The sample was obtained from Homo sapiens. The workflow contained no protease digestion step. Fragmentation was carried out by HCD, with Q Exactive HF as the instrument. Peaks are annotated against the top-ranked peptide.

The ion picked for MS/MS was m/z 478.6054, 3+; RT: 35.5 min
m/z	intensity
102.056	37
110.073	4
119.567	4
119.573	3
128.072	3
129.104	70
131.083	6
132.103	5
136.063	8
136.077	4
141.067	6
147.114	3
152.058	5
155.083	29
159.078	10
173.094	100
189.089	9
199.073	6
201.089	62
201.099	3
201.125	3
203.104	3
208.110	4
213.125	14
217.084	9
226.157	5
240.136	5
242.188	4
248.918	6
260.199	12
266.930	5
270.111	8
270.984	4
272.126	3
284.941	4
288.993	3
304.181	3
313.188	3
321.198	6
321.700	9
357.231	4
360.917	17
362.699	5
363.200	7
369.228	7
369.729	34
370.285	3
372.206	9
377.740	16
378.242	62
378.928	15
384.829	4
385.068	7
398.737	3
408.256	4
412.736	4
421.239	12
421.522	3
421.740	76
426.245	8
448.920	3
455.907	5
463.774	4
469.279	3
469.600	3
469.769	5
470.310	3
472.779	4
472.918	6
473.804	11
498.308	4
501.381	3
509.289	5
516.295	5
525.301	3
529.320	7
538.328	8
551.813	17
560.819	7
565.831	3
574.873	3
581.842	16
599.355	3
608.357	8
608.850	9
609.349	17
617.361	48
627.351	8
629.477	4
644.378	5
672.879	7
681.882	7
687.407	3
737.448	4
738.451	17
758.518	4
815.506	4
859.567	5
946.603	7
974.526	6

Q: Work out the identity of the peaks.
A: 132.103 y1 | 260.199 y2 | 501.381 y4 | 629.477 y5 | 758.518 y6 | 859.567 y7 | 946.603 y8 | 473.804 y8++ | 538.328 y9++ | 581.842 y10++ | 617.361 y11++ | 681.882 y12++ | 201.089 b2 | 272.126 b3 | 242.188 y2-H2O | 529.320 y9-H2O++ | 608.357 y11-H2O++ | 608.850 y11-NH3++ | 672.879 y12-H2O++ | 173.094 a2 | 370.285 internal KKL | 102.056 imm E

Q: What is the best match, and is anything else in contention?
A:
#1 AEASESTEKKLKL (99%)